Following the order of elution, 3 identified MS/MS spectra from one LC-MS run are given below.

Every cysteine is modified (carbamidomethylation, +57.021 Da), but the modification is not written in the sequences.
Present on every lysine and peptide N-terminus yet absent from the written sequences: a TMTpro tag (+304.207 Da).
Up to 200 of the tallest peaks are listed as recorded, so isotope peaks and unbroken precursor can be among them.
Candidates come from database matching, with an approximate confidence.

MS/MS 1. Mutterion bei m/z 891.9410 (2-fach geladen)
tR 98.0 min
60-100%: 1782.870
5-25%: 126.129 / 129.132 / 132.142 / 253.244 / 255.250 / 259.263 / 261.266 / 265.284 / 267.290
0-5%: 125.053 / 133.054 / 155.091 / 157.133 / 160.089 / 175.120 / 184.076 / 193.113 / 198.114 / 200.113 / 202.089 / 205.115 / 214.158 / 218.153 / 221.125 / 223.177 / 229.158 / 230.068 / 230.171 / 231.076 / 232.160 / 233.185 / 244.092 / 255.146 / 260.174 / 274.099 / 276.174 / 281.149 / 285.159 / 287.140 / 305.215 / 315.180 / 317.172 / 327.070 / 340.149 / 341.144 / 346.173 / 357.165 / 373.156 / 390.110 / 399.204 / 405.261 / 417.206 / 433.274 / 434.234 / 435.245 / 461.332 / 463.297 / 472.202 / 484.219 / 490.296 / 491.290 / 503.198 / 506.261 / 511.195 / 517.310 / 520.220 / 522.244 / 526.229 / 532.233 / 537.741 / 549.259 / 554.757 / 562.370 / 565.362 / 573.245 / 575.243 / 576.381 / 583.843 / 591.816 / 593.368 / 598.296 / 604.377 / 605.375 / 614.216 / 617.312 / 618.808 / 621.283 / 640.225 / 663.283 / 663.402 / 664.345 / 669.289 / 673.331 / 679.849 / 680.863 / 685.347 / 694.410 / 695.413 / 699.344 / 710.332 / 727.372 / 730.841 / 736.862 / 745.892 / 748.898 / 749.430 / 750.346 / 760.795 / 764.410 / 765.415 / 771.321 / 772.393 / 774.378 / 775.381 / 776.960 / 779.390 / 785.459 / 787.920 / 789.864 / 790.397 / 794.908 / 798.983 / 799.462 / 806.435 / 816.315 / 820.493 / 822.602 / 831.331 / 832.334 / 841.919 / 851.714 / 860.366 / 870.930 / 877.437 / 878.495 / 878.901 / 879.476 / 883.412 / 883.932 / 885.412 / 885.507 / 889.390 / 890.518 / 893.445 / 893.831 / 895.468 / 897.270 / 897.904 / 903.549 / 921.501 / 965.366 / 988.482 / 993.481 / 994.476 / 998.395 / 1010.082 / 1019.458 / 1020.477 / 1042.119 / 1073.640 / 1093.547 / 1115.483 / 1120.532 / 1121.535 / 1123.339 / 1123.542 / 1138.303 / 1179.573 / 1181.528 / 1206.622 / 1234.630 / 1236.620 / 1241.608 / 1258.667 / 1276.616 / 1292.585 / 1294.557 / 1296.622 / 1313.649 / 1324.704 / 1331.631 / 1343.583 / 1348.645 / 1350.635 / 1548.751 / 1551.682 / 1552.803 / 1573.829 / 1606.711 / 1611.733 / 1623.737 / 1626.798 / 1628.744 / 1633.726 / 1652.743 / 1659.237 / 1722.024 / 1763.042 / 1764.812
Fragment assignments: 126.129 = reporter ion, 129.132 = reporter ion, 132.142 = reporter ion, 175.120 = y1, 305.215 = cleaved tag, 346.173 = y3-NH3, 417.206 = y4-NH3, 434.234 = y4, 463.297 = a1, 491.290 = b1, 532.233 = y5-NH3, 549.259 = y5, 576.381 = a2, 604.377 = b2, 605.375 = b2+i, 764.410 = b3, 765.415 = b3+i, 772.393 = y7-H2O, 790.397 = y7, 883.412 = parent-NH3(2+), 993.481 = b5, 994.476 = b5+i, 1019.458 = y9, 1206.622 = a7, 1234.630 = b7, 1292.585 = y11, 1331.631 = b8-H2O, 1782.870 = parent
Top candidate: WLCNDQIDASTR (confidence 90%)
PTMs: only the fixed ones
Calculated mass: 1781.8691 Da
Share of listed intensity explained: 60%
Bond coverage: 7 of 11
Precursor neutral mass: 1781.867 Da

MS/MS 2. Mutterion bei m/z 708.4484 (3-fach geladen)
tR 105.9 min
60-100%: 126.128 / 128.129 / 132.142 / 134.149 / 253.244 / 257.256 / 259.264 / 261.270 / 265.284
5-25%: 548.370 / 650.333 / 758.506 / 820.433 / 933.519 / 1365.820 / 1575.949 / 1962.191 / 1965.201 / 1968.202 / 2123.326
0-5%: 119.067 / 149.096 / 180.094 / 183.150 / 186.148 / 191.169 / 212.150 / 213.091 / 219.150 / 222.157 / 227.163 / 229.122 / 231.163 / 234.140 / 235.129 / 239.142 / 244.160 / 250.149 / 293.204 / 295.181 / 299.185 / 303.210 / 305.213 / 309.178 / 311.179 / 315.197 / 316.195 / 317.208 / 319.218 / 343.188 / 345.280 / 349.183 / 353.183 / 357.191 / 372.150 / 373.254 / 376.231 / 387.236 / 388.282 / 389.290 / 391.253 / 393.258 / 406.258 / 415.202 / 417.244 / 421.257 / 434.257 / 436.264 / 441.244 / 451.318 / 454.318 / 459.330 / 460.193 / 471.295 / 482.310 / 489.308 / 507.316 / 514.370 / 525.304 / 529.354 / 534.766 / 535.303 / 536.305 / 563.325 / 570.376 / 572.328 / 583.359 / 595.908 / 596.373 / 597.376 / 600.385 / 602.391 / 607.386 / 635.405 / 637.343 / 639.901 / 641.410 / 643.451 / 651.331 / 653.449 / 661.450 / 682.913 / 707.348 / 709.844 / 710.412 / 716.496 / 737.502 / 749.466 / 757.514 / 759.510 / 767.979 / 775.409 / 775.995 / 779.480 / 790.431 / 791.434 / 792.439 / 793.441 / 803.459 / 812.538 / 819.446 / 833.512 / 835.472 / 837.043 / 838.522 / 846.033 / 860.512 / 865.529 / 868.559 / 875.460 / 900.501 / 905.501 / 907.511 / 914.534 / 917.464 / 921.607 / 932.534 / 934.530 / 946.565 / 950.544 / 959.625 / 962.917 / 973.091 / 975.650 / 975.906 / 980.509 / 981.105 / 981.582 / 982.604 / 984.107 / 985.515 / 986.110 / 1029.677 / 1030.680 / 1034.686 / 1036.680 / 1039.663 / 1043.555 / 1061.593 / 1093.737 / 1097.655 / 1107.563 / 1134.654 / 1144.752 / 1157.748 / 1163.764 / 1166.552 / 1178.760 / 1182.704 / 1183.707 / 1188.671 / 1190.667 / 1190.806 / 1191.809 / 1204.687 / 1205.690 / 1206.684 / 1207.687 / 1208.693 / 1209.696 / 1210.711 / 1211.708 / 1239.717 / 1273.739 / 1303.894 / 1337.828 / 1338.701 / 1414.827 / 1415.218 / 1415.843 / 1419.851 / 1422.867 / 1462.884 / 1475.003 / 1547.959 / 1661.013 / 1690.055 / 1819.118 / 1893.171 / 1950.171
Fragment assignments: 126.128 = reporter ion, 128.129 = reporter ion, 132.142 = reporter ion, 134.149 = reporter ion, 305.213 = cleaved tag, 406.258 = a1, 434.257 = b1, 451.318 = y1, 535.303 = b2, 548.370 = y2, 595.908 = y5(2+), 650.333 = b3, 651.331 = b3+i, 661.450 = y3, 737.502 = y8(2+), 758.506 = y4, 759.510 = y4+i, 779.480 = b9-H2O(2+), 792.439 = a5, 793.441 = a5+i, 820.433 = b5, 933.519 = b6, 934.530 = b6+i, 1190.806 = y5, 1191.809 = y5+i, 1303.894 = y6, 1337.828 = a7, 1365.820 = b7, 1462.884 = b8, 1547.959 = a9, 1575.949 = b9, 1690.055 = y10, 2123.326 = parent
Top candidate: ETDGLLKPLPK (confidence 90%)
PTMs: only the fixed ones
Calculated mass: 2122.3183 Da
Share of listed intensity explained: 40%
Bond coverage: 9 of 10
Precursor neutral mass: 2122.323 Da

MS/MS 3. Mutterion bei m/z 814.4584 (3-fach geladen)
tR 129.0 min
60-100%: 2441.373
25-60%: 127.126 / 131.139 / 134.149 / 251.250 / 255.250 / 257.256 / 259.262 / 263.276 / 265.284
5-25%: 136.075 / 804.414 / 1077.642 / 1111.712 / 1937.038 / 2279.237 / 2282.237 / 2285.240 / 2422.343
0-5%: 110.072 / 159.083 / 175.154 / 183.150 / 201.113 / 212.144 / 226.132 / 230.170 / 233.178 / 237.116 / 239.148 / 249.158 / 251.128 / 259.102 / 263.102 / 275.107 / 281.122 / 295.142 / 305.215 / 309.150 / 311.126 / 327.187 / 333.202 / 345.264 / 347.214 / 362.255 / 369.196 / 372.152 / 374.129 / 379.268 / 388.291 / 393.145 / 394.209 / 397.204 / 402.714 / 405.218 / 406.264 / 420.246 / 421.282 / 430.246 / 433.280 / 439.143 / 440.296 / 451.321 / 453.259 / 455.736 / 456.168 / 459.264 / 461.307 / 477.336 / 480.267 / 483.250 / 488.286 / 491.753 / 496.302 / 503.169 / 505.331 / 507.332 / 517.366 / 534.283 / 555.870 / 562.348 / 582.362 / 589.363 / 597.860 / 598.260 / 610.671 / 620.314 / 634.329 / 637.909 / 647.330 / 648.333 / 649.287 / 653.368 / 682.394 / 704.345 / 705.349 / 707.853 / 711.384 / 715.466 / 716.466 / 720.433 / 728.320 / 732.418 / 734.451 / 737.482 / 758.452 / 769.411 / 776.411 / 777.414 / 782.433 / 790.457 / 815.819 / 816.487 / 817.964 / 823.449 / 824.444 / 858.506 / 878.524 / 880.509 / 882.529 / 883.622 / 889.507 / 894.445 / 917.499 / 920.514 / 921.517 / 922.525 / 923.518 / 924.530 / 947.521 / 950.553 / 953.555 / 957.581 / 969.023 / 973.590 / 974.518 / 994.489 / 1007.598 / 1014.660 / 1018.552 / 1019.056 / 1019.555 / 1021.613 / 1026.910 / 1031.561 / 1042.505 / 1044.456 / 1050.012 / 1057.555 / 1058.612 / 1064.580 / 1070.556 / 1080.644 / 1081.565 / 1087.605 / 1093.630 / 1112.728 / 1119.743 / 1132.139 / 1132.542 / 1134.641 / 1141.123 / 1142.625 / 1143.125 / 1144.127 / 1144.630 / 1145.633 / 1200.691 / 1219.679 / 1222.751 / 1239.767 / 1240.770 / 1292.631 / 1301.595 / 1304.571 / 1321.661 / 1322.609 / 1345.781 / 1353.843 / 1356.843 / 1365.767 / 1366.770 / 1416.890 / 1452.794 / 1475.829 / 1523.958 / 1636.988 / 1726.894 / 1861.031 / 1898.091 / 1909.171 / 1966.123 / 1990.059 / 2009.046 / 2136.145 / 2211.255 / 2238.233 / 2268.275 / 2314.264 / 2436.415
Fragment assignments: 127.126 = reporter ion, 131.139 = reporter ion, 134.149 = reporter ion, 136.075 = immonium Y, 305.215 = cleaved tag, 406.264 = b1, 451.321 = y1, 477.336 = a2, 505.331 = b2, 582.362 = y2, 715.466 = b4, 716.466 = b4+i, 878.524 = b5, 947.521 = y5-NH3, 969.023 = y13(2+), 1018.552 = y14(2+), 1019.056 = y14(2+)+i, 1019.555 = y14(2+)+2i, 1077.642 = y6, 1726.894 = y11, 1937.038 = y13, 2441.373 = parent
Top candidate: TVPLYLEEDIRPEMK (confidence 90%)
PTMs: only the fixed ones
Calculated mass: 2440.3533 Da
Share of listed intensity explained: 34%
Bond coverage: 7 of 14
Precursor neutral mass: 2440.353 Da
Probable co-eluting peptide: DNNGVIGLLEPMKK/3 at m/z 814.15, with 534.283 = b2, 705.349 = b4, 804.414 = b5, 883.622 = y2, 917.499 = b6, 974.518 = b7, 1014.660 = y3, 1087.605 = b8, 1111.712 = y4, 1200.691 = b9, 1353.843 = y6, 1523.958 = y8

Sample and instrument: Organism of origin: Cricetulus griseus. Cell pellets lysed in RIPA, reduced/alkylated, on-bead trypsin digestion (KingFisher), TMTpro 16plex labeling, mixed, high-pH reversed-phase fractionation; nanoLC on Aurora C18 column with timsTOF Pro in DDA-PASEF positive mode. Cleavage enzyme: trypsin. Source instrument: timsTOF Pro.